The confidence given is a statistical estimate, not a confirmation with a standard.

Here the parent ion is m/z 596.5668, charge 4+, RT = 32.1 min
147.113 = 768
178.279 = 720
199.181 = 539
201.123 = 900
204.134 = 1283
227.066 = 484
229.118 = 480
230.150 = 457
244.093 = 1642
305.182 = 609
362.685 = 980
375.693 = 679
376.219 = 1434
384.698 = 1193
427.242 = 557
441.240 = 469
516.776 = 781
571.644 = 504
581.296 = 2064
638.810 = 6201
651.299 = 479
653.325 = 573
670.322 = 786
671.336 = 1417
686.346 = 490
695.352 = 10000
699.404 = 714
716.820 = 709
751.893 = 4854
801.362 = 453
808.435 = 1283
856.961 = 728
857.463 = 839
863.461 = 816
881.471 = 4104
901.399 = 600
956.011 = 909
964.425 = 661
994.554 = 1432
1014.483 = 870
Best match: DQTKPTPLILDEQGRTVDATGK, near certain
Mods: none; Calculated monoisotopic mass: 2382.2391 Da; Precursor error: -0.4 ppm; Precursor neutral mass: 2382.238 Da
Matched peaks:
  147.113 y1
  204.134 y2
  305.182 y3
  376.219 y4
  516.776 y10++
  581.296 y11++
  638.810 y12++
  695.352 y13++
  751.893 y14++
  808.435 y15++
  856.961 y16++
  571.644 y16+++
  956.011 y18++
  244.093 b2
  671.336 b6
  384.698 b7++
  881.471 b8
  441.240 b8++
  994.554 b9
  686.346 y13-H2O++
  227.066 b2-NH3
  653.325 b6-H2O
  375.693 b7-H2O++
  863.461 b8-H2O
  201.123 internal-TV
  229.118 internal-LD
  230.150 internal-TK
  857.463 y16++ iso1

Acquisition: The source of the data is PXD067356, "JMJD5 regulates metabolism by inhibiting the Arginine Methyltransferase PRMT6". The study covers Homo sapiens and Mus musculus. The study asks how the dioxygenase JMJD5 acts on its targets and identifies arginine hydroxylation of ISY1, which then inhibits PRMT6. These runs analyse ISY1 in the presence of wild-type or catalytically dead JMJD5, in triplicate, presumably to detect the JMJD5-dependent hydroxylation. The enzyme used for digestion was trypsin. Tandem mass spectra were obtained on Orbitrap Fusion Lumos by means of HCD fragmentation.